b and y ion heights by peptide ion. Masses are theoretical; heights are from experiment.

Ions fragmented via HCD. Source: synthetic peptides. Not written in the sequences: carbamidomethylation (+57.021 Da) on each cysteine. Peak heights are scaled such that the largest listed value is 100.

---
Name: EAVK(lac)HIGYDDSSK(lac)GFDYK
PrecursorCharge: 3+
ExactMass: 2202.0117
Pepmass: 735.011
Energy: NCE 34
ms2:
  - Mz: 147.113
    ab: 24.8
    ann: "y1"
  - Mz: 201.087
    ab: 16.6
    ann: "b2"
  - Mz: 310.176
    ab: 72.6
    ann: "y2"
  - Mz: 415.208
    ab: 10.3
    ann: "y6²⁺"
  - Mz: 425.203
    ab: 23.4
    ann: "y3"
  - Mz: 458.724
    ab: 2.6
    ann: "y7²⁺"
  - Mz: 500.271
    ab: 2.6
    ann: "b4"
  - Mz: 502.240
    ab: 2.8
    ann: "y8²⁺"
  - Mz: 572.271
    ab: 14.1
    ann: "y4"
  - Mz: 629.293
    ab: 100.0
    ann: "y5"
  - Mz: 637.330
    ab: 11.8
    ann: "b5"
  - Mz: 750.414
    ab: 10.1
    ann: "b6"
  - Mz: 807.436
    ab: 6.9
    ann: "b7"
  - Mz: 829.409
    ab: 42.6
    ann: "y6"
  - Mz: 916.441
    ab: 40.0
    ann: "y7"
  - Mz: 970.499
    ab: 2.6
    ann: "b8"
  - Mz: 1001.973
    ab: 2.2
    ann: "y16²⁺"
  - Mz: 1003.473
    ab: 29.7
    ann: "y8"
  - Mz: 1037.492
    ab: 2.4
    ann: "y17²⁺"
  - Mz: 1085.526
    ab: 3.0
    ann: "b9"
  - Mz: 1118.500
    ab: 17.2
    ann: "y9"
  - Mz: 1200.553
    ab: 5.7
    ann: "b10"
  - Mz: 1233.527
    ab: 14.4
    ann: "y10"
  - Mz: 1287.585
    ab: 3.7
    ann: "b11"
  - Mz: 1374.617
    ab: 10.6
    ann: "b12"
  - Mz: 1396.590
    ab: 4.2
    ann: "y11"
  - Mz: 1453.612
    ab: 14.6
    ann: "y12"
  - Mz: 1566.696
    ab: 3.2
    ann: "y13"

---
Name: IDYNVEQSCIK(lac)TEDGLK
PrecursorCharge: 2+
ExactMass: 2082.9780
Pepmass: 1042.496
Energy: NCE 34
ms2:
  - Mz: 147.113
    ab: 39.4
    ann: "y1"
  - Mz: 229.118
    ab: 74.7
    ann: "b2"
  - Mz: 260.197
    ab: 15.8
    ann: "y2"
  - Mz: 317.218
    ab: 48.3
    ann: "y3"
  - Mz: 392.182
    ab: 17.3
    ann: "b3"
  - Mz: 432.245
    ab: 21.2
    ann: "y4"
  - Mz: 506.225
    ab: 35.9
    ann: "b4"
  - Mz: 561.288
    ab: 35.1
    ann: "y5"
  - Mz: 605.293
    ab: 21.3
    ann: "b5"
  - Mz: 662.336
    ab: 100.0
    ann: "y6"
  - Mz: 862.452
    ab: 74.5
    ann: "y7"
  - Mz: 1422.657
    ab: 91.7
    ann: "b11"

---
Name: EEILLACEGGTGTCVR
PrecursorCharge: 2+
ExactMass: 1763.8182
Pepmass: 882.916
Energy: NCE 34
ms2:
  - Mz: 175.119
    ab: 55.4
    ann: "y1"
  - Mz: 259.092
    ab: 64.3
    ann: "b2"
  - Mz: 274.187
    ab: 3.3
    ann: "y2"
  - Mz: 372.177
    ab: 48.9
    ann: "b3"
  - Mz: 434.218
    ab: 5.6
    ann: "y3"
  - Mz: 485.261
    ab: 12.3
    ann: "b4"
  - Mz: 535.266
    ab: 4.6
    ann: "y4"
  - Mz: 592.287
    ab: 10.2
    ann: "y5"
  - Mz: 750.356
    ab: 13.1
    ann: "y7"
  - Mz: 807.378
    ab: 52.2
    ann: "y8"
  - Mz: 818.395
    ab: 5.4
    ann: "y15²⁺"
  - Mz: 936.420
    ab: 39.5
    ann: "y9"
  - Mz: 1096.451
    ab: 66.6
    ann: "y10"
  - Mz: 1167.488
    ab: 100.0
    ann: "y11"
  - Mz: 1280.572
    ab: 50.4
    ann: "y12"
  - Mz: 1393.656
    ab: 14.6
    ann: "y13"

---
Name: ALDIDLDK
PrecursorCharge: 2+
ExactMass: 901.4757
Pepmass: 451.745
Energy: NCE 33
ms2:
  - Mz: 147.113
    ab: 27.6
    ann: "y1"
  - Mz: 185.128
    ab: 25.3
    ann: "b2"
  - Mz: 262.140
    ab: 47.8
    ann: "y2"
  - Mz: 300.155
    ab: 9.6
    ann: "b3"
  - Mz: 375.224
    ab: 32.7
    ann: "y3"
  - Mz: 490.251
    ab: 35.3
    ann: "y4"
  - Mz: 603.335
    ab: 34.0
    ann: "y5"
  - Mz: 641.350
    ab: 23.3
    ann: "b6"
  - Mz: 718.362
    ab: 100.0
    ann: "y6"
  - Mz: 831.446
    ab: 6.2
    ann: "y7"

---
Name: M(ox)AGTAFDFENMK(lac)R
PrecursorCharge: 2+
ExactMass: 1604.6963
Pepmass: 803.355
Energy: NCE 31
ms2:
  - Mz: 175.119
    ab: 44.9
    ann: "y1"
  - Mz: 219.080
    ab: 93.3
    ann: "b2"
  - Mz: 276.101
    ab: 20.9
    ann: "b3"
  - Mz: 375.235
    ab: 16.8
    ann: "y2"
  - Mz: 377.149
    ab: 24.6
    ann: "b4"
  - Mz: 448.186
    ab: 7.4
    ann: "b5"
  - Mz: 448.718
    ab: 0.2
    ann: "y6²⁺"
  - Mz: 506.276
    ab: 13.9
    ann: "y3"
  - Mz: 579.766
    ab: 0.3
    ann: "y8²⁺"
  - Mz: 620.318
    ab: 36.2
    ann: "y4"
  - Mz: 694.319
    ab: 0.6
    ann: "y11²⁺"
  - Mz: 710.281
    ab: 1.8
    ann: "b7"
  - Mz: 749.361
    ab: 29.9
    ann: "y5"
  - Mz: 857.350
    ab: 1.4
    ann: "b8"
  - Mz: 896.429
    ab: 59.7
    ann: "y6"
  - Mz: 1011.456
    ab: 66.2
    ann: "y7"
  - Mz: 1158.525
    ab: 100.0
    ann: "y8"
  - Mz: 1229.562
    ab: 54.8
    ann: "y9"
  - Mz: 1330.610
    ab: 14.2
    ann: "y10"
  - Mz: 1387.631
    ab: 28.5
    ann: "y11"
  - Mz: 1431.592
    ab: 0.2
    ann: "b12"
  - Mz: 1458.668
    ab: 7.6
    ann: "y12"

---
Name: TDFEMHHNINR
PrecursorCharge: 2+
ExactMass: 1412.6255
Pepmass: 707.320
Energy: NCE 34
ms2:
  - Mz: 175.119
    ab: 25.6
    ann: "y1"
  - Mz: 217.082
    ab: 25.4
    ann: "b2"
  - Mz: 289.162
    ab: 12.8
    ann: "y2"
  - Mz: 327.178
    ab: 10.0
    ann: "y5²⁺"
  - Mz: 364.150
    ab: 17.8
    ann: "b3"
  - Mz: 395.707
    ab: 25.6
    ann: "y6²⁺"
  - Mz: 402.246
    ab: 11.2
    ann: "y3"
  - Mz: 461.227
    ab: 21.8
    ann: "y7²⁺"
  - Mz: 493.193
    ab: 21.1
    ann: "b4"
  - Mz: 516.289
    ab: 48.5
    ann: "y4"
  - Mz: 525.749
    ab: 9.1
    ann: "y8²⁺"
  - Mz: 599.283
    ab: 37.4
    ann: "y9²⁺"
  - Mz: 624.233
    ab: 5.1
    ann: "b5"
  - Mz: 653.348
    ab: 100.0
    ann: "y5"
  - Mz: 656.796
    ab: 13.8
    ann: "y10²⁺"
  - Mz: 761.292
    ab: 13.2
    ann: "b6"
  - Mz: 790.407
    ab: 67.2
    ann: "y6"
  - Mz: 898.351
    ab: 9.8
    ann: "b7"
  - Mz: 921.447
    ab: 44.6
    ann: "y7"
  - Mz: 1012.394
    ab: 4.1
    ann: "b8"
  - Mz: 1050.490
    ab: 25.3
    ann: "y8"
  - Mz: 1197.558
    ab: 10.3
    ann: "y9"

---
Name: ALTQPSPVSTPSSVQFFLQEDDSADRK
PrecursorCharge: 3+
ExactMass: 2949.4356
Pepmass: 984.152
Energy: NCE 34
ms2:
  - Mz: 147.113
    ab: 37.0
    ann: "y1"
  - Mz: 185.128
    ab: 100.0
    ann: "b2"
  - Mz: 286.176
    ab: 31.2
    ann: "b3"
  - Mz: 303.214
    ab: 62.5
    ann: "y2"
  - Mz: 414.235
    ab: 24.0
    ann: "b4"
  - Mz: 576.310
    ab: 70.8
    ann: "y5"
  - Mz: 598.320
    ab: 20.5
    ann: "b6"
  - Mz: 691.337
    ab: 48.7
    ann: "y6"
  - Mz: 806.364
    ab: 41.4
    ann: "y7"
  - Mz: 935.406
    ab: 46.3
    ann: "y8"
  - Mz: 984.969
    ab: 65.2
    ann: "y17²⁺"
  - Mz: 1063.465
    ab: 65.9
    ann: "y9"
  - Mz: 1079.008
    ab: 30.2
    ann: "y19²⁺"
  - Mz: 1176.549
    ab: 60.4
    ann: "y10"
  - Mz: 1177.069
    ab: 30.5
    ann: "y21²⁺"
  - Mz: 1269.111
    ab: 41.4
    ann: "y23²⁺"
  - Mz: 1323.618
    ab: 69.9
    ann: "y11"
  - Mz: 1352.706
    ab: 22.6
    ann: "b14"
  - Mz: 1470.686
    ab: 57.4
    ann: "y12"
  - Mz: 1598.745
    ab: 34.5
    ann: "y13"
  - Mz: 1968.930
    ab: 50.2
    ann: "y17"

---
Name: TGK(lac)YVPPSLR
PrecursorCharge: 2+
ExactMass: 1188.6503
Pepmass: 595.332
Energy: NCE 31
ms2:
  - Mz: 159.076
    ab: 3.0
    ann: "b2"
  - Mz: 175.119
    ab: 7.6
    ann: "y1"
  - Mz: 285.174
    ab: 1.7
    ann: "y5²⁺"
  - Mz: 288.203
    ab: 1.4
    ann: "y2"
  - Mz: 311.166
    ab: 0.2
    ann: "b5²⁺"
  - Mz: 334.708
    ab: 0.2
    ann: "y6²⁺"
  - Mz: 359.193
    ab: 50.0
    ann: "b3"
  - Mz: 375.235
    ab: 1.4
    ann: "y3"
  - Mz: 472.288
    ab: 6.2
    ann: "y4"
  - Mz: 516.298
    ab: 0.5
    ann: "y8²⁺"
  - Mz: 522.256
    ab: 13.7
    ann: "b4"
  - Mz: 569.341
    ab: 100.0
    ann: "y5"
  - Mz: 621.324
    ab: 4.8
    ann: "b5"
  - Mz: 668.409
    ab: 26.6
    ann: "y6"
  - Mz: 831.472
    ab: 37.7
    ann: "y7"
  - Mz: 1015.546
    ab: 0.3
    ann: "b9"
  - Mz: 1031.588
    ab: 1.6
    ann: "y8"
  - Mz: 1088.610
    ab: 0.3
    ann: "y9"

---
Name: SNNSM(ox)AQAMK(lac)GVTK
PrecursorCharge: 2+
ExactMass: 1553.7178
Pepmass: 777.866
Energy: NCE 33
ms2:
  - Mz: 147.113
    ab: 52.6
    ann: "y1"
  - Mz: 202.082
    ab: 63.9
    ann: "b2"
  - Mz: 248.160
    ab: 59.6
    ann: "y2"
  - Mz: 316.125
    ab: 10.8
    ann: "b3"
  - Mz: 347.229
    ab: 29.1
    ann: "y3"
  - Mz: 403.157
    ab: 20.8
    ann: "b4"
  - Mz: 404.250
    ab: 80.4
    ann: "y4"
  - Mz: 550.193
    ab: 8.0
    ann: "b5"
  - Mz: 604.366
    ab: 63.5
    ann: "y5"
  - Mz: 735.407
    ab: 68.4
    ann: "y6"
  - Mz: 806.444
    ab: 99.4
    ann: "y7"
  - Mz: 934.503
    ab: 60.4
    ann: "y8"
  - Mz: 1005.540
    ab: 100.0
    ann: "y9"
  - Mz: 1152.575
    ab: 25.5
    ann: "y10"
  - Mz: 1239.607
    ab: 31.9
    ann: "y11"